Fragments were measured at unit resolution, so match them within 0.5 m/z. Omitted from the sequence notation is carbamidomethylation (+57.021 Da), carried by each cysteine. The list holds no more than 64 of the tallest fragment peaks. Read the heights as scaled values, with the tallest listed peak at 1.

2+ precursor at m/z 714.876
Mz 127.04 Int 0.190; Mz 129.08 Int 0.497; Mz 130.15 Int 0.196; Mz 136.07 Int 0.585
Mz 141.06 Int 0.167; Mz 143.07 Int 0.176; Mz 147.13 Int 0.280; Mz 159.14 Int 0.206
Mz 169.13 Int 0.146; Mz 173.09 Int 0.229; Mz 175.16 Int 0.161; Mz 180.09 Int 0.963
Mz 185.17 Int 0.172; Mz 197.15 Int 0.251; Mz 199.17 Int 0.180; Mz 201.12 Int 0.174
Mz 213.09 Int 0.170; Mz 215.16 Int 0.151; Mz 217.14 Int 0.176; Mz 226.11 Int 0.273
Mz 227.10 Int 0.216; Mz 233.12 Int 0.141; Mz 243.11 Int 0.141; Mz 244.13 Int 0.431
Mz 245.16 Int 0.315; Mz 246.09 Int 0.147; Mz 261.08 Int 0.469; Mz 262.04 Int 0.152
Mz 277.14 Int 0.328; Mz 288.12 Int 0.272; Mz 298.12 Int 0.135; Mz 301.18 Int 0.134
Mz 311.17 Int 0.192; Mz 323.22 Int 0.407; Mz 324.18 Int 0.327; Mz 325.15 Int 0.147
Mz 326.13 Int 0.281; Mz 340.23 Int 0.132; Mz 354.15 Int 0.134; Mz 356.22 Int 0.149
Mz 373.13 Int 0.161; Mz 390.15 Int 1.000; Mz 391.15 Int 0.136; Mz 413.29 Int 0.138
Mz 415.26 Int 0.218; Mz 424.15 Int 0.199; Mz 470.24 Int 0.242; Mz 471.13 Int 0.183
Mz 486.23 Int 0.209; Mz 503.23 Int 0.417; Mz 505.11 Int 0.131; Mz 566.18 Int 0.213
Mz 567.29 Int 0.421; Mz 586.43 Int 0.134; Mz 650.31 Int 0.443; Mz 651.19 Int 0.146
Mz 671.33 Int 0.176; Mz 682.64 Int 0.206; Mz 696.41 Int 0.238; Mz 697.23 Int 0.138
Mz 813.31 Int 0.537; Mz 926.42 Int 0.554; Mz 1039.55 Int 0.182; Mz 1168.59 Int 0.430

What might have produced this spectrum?
IM(+15.99)EILYFLNEK
How sure: near certain, 99%
Alternative assignments: n/a

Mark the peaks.
y3 or b3 (390.15), imm Y (136.07), y7 (926.42), y6 (813.31), y1-H2O (129.08), b2 (261.08), y5 (650.31), y9 (1168.59), y4 or b4 (503.23), y1 (147.13), y4-NH3 or b4-NH3 (486.23), y8 or b8 (1039.55), y3-NH3 or b3-NH3 (373.13), y5 iso1 (651.19), a2 (233.12), b2-H2O (243.11)

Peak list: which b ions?
b2.

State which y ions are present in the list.
y1, y5, y6, y7 and y9.

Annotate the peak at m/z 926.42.
The peak at m/z 926.42 is the ion y7, which here means the last 7 residues (LYFLNEK), charge 1+.